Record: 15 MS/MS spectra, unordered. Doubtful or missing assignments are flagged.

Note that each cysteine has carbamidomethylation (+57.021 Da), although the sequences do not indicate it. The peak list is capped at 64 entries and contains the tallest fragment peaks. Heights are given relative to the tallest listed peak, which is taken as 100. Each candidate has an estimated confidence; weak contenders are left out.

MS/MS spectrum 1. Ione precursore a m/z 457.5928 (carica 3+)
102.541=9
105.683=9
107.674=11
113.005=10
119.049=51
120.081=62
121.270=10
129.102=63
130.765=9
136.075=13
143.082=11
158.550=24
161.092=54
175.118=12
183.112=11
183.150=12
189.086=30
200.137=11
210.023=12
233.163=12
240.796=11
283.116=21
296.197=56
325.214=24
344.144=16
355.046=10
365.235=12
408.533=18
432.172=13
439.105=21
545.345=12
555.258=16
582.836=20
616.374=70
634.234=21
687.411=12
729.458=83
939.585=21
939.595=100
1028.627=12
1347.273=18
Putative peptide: TSENPLLALREK 90%
Modified residues: none
Precursor error: +0.0 ppm
Share of listed intensity explained: 45%
Peak assignments: 129.10 y1-18 | 161.09 a2 | 189.09 b2 | 365.24 y6^2 | 432.17 b4 | 545.35 y4 | 582.84 y10-18^2 | 616.37 y5 | 729.46 y6 | 939.60 y8

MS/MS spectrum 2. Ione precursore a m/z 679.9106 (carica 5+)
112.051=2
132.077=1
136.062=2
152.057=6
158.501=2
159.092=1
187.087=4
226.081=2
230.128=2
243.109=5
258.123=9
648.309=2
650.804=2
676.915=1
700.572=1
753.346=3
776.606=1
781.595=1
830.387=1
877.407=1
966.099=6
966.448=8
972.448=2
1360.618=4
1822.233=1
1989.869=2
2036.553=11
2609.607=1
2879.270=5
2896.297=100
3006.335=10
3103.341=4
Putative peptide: AWNQPGNNGQDRDPWGSSKPGGNSEGNGNKGGR 60%
Peak assignments: 159.09 imm. W | 230.13 a2 | 243.11 internal-NQ | 258.12 b2 | 648.31 y20^3 | 650.80 y14^2 | 830.39 y18^2 | 966.10 y29^3 | 2879.27 y29-17 | 2896.30 y29 | 3006.34 y30-18

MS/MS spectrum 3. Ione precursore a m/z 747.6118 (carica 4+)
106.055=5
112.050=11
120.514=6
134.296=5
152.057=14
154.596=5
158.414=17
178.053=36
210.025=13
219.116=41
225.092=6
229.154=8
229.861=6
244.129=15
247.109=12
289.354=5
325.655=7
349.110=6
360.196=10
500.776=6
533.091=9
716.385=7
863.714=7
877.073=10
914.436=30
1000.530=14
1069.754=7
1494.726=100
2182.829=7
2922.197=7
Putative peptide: M[Oxidation]VLETGEHPGALKDM[Oxidation]VCSPGGTTIEAVR 60%
Peak assignments: 219.12 a2 | 244.13 internal-KD | 247.11 b2 | 360.20 b3 | 500.78 y10^2 | 914.44 y26^3 | 1000.53 y10 | 1494.73 b14

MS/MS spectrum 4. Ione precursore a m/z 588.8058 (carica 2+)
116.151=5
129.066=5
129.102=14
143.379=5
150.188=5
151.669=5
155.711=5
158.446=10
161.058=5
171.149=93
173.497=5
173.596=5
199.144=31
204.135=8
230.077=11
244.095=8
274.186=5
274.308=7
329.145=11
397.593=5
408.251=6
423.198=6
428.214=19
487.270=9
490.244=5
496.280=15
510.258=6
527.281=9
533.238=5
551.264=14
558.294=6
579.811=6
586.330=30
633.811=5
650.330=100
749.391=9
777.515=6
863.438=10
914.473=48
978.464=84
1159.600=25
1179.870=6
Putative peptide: VVDNVVQTM[Oxidation]R 99%
Modified residues: oxidation on M9
Precursor error: +0.2 ppm
Share of listed intensity explained: 71%
Peak assignments: 171.15 a2 | 199.14 b2 | 230.08 internal-DN | 329.15 internal-VDN | 423.20 y3 | 428.21 b4 | 510.26 b5-17 | 527.28 b5 | 551.26 y4 | 586.33 y5-64 | 650.33 y5 | 749.39 y6 | 863.44 y7 | 914.47 y8-64 | 978.46 y8

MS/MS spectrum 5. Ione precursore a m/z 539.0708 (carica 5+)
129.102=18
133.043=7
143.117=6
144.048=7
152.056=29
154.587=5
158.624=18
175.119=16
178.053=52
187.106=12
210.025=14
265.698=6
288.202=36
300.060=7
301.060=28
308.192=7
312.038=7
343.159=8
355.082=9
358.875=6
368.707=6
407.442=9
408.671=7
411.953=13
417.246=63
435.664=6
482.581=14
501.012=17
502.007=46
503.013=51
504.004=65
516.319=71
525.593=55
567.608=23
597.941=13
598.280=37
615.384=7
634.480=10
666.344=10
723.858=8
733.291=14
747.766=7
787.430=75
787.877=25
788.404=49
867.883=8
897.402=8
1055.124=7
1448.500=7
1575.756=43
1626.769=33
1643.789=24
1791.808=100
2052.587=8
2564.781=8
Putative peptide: RTTKLHVHDENNECGIGDVVEIR 90%
Modified residues: only the fixed ones
Precursor error: -0.7 ppm
Share of listed intensity explained: 41%
Peak assignments: 133.04 imm. C(cam) | 175.12 y1 | 288.20 y2 | 308.19 y5^2 | 343.16 internal-GIGD | 417.25 y3 | 482.58 b12^3 | 516.32 y4 | 525.59 b13^3 | 597.94 b15^3 | 615.38 y5 | 666.34 b11^2 | 787.43 y7 | 787.88 b13^2 | 1791.81 b15

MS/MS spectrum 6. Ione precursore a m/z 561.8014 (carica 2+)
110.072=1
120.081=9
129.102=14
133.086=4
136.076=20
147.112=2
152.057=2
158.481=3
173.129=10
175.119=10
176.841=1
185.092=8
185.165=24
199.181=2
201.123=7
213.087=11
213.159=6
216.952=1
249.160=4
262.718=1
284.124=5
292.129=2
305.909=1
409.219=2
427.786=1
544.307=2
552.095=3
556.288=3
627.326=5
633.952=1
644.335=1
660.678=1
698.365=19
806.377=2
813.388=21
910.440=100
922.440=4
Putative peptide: IVPDAAFSFR 99%
Modified residues: none
Precursor error: +1.2 ppm
Share of listed intensity explained: 71%
Peak assignments: 120.08 imm. F | 175.12 y1 | 185.09 internal-PD-28 | 185.17 a2 | 213.09 internal-PD | 213.16 b2 | 284.12 internal-PDA | 409.22 y3 | 556.29 y4 | 627.33 y5 | 698.37 y6 | 813.39 y7 | 910.44 y8

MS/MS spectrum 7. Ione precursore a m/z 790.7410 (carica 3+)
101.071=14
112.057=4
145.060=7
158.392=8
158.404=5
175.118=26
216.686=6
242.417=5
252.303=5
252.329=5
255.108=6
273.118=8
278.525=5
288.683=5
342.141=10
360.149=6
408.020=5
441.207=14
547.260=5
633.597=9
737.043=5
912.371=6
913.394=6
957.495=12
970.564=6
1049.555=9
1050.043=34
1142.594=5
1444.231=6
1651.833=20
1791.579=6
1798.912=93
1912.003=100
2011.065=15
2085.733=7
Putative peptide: SGQSVIFNESVDHGPFPLAQLK 90%
Modified residues: none
Precursor error: -0.2 ppm
Share of listed intensity explained: 63%
Peak assignments: 101.07 imm. Q | 145.06 b2 | 255.11 b3-18 | 273.12 b3 | 342.14 b4-18 | 360.15 b4 | 441.21 b5-18 | 970.56 y9 | 1049.56 y19^2 | 1651.83 y15 | 1798.91 y16 | 1912.00 y17 | 2011.07 y18

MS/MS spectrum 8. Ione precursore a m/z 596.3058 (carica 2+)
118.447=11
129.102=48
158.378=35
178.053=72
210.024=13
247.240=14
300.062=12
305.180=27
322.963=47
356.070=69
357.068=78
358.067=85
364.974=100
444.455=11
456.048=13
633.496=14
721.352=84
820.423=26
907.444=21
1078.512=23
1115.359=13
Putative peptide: LGNSVDVAMTGK 90%
Modified residues: none
Precursor error: +0.4 ppm
Share of listed intensity explained: 28%
Peak assignments: 129.10 y1-18 | 305.18 y3 | 721.35 y7 | 820.42 y8 | 907.44 y9 | 1078.51 y11

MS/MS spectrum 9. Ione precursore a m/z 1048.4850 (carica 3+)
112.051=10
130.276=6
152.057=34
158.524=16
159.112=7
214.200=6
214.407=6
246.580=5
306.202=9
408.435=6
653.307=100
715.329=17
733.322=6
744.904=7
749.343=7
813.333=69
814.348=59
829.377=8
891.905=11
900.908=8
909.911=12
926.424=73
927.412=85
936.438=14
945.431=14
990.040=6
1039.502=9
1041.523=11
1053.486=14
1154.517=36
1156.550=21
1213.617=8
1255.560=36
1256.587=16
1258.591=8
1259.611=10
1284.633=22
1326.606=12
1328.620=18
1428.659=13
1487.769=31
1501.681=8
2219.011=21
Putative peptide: SVDPSRPVQYEGGGADTTATDIICPM[Oxidation]YAR 90%
Modified residues: oxidation on M26
Precursor error: -0.1 ppm
Share of listed intensity explained: 43%
Peak assignments: 159.11 a2 | 653.31 y5 | 715.33 b14^2 | 813.33 y6 | 900.91 b18-17^2 | 926.42 y7 | 936.44 b19-17^2 | 1039.50 y8 | 1154.52 y9 | 1255.56 y10 | 1258.59 b11 | 1326.61 y11

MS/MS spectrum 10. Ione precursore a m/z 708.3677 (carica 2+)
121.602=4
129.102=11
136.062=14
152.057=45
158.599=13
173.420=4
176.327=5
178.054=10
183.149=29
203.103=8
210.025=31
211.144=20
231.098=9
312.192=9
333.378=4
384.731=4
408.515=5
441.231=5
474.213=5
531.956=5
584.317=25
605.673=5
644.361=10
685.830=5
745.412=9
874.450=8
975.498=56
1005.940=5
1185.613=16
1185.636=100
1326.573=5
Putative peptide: TEPLTETPELSAK 90%
Modified residues: none
Precursor error: +1.2 ppm
Share of listed intensity explained: 62%
Peak assignments: 129.10 y1-18 | 183.15 internal-PL-28 | 203.10 a2 | 211.14 internal-PL | 231.10 b2 | 312.19 internal-PLT | 441.23 b4 | 584.32 y11-18^2 | 644.36 y6 | 745.41 y7 | 874.45 y8 | 975.50 y9 | 1185.64 y11

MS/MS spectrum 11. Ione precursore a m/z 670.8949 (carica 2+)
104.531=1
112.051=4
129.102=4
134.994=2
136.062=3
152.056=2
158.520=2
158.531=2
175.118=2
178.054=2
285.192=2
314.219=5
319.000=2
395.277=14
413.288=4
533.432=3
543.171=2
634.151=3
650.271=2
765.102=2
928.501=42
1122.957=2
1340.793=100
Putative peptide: KGKVPMNIVAQR 90%
Modified residues: none
Precursor error: -0.4 ppm
Share of listed intensity explained: 34%
Peak assignments: 175.12 y1 | 285.19 internal-GKV | 314.22 b3 | 395.28 b4-18 | 413.29 b4 | 928.50 y8

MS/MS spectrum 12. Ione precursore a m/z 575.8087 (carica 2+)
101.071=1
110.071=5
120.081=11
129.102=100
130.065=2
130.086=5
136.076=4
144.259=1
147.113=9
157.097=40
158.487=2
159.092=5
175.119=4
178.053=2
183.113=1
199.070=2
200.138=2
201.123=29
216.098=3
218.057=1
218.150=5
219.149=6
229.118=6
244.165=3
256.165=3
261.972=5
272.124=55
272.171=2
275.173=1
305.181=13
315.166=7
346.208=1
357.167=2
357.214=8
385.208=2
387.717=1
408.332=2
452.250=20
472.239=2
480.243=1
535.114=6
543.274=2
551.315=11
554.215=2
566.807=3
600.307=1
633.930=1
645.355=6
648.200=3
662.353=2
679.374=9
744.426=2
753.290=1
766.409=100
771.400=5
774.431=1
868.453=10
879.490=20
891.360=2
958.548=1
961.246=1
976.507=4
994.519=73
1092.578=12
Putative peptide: GVDISQVFSAK 99%
Modified residues: none
Precursor error: -0.1 ppm
Share of listed intensity explained: 82%
Peak assignments: 101.07 imm. Q | 120.08 imm. F | 129.10 a2 | 130.09 y1-17 | 147.11 y1 | 157.10 b2 | 200.14 y2-18 | 201.12 y2-17 | 216.10 internal-SQ | 218.15 y2 | 229.12 internal-DI | 272.12 b3 | 305.18 y3 | 315.17 internal-SQV | 357.21 a4 | 385.21 b4 | 452.25 y4 | 472.24 b5 | 551.32 y5 | 566.81 parent-18^2 | 662.35 y6-17 | 679.37 y6 | 766.41 y7 | 879.49 y8 | 976.51 y9-18 | 994.52 y9

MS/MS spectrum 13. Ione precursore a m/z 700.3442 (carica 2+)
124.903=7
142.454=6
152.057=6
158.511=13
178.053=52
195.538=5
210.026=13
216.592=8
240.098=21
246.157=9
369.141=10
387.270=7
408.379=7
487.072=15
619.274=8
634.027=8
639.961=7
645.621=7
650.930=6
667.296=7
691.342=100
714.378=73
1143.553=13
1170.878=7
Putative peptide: QQEATQPDDVIR 90%
Modified residues: none
Precursor error: -0.1 ppm
Share of listed intensity explained: 54%
Peak assignments: 240.10 b2-17 | 369.14 b3-17 | 387.27 y3 | 691.34 parent-18^2 | 714.38 y6 | 1143.55 y10

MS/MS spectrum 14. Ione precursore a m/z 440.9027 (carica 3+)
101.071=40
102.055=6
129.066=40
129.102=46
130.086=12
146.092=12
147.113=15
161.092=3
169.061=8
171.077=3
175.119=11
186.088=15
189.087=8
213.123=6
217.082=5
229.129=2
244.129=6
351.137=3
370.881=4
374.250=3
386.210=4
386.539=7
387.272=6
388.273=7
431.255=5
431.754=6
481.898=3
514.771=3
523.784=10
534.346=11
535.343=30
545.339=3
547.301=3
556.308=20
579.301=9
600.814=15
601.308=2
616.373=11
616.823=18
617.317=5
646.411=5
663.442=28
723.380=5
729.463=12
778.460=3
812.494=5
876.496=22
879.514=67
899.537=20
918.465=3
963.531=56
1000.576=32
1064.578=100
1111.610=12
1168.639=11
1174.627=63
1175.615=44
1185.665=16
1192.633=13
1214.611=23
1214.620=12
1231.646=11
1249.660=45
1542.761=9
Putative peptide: AGQTSM[Oxidation]IARLEK 99%
Modified residues: oxidation on M6
Precursor error: -0.4 ppm
Share of listed intensity explained: 64%
Peak assignments: 101.07 a2 | 102.06 imm. E | 129.07 b2 | 129.10 y1-18 | 130.09 y1-17 | 147.11 y1 | 161.09 internal-TS-28 | 171.08 internal-TS-18 | 186.09 internal-GQ | 189.09 internal-TS | 229.13 a3 | 523.78 y9-18^2 | 545.34 y4 | 616.37 y5 | 616.82 y11-17^2 | 729.46 y6 | 812.49 y7-64 | 876.50 y7 | 899.54 y8-64 | 963.53 y8 | 1000.58 y9-64 | 1064.58 y9 | 1174.63 y10-18 | 1175.62 y10-17 | 1185.67 y11-64 | 1192.63 y10 | 1231.65 y11-18 | 1249.66 y11

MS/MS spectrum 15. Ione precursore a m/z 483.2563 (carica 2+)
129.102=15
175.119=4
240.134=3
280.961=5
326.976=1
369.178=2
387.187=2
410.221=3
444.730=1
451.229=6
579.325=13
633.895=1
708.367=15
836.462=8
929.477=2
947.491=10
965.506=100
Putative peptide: [Acetyl]-SKEKFER 99%
Modified residues: acetylation on the N-terminus
Precursor error: +0.3 ppm
Share of listed intensity explained: 82%
Peak assignments: 175.12 y1 | 240.13 b2-18 | 369.18 b3-18 | 387.19 b3 | 410.22 y6-17^2 | 451.23 y3 | 579.33 y4 | 708.37 y5 | 836.46 y6 | 965.51 parent

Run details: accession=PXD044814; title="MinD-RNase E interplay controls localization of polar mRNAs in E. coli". The sample was obtained from Escherichia coli. The study asks which proteins localize E. coli mRNAs to the cell poles. Polar transcripts tagged with MS2 binding sites, or an untagged binding-site control, were expressed in a minicell-producing strain. Proteins bound to MS2-GFP were pulled down from purified minicells with anti-GFP and identified by LC-MS/MS. Protein digestion was performed with trypsin. The mass spectrometer was Q Exactive Plus. The software merged each recognised isotope cluster into one peak at charge 1.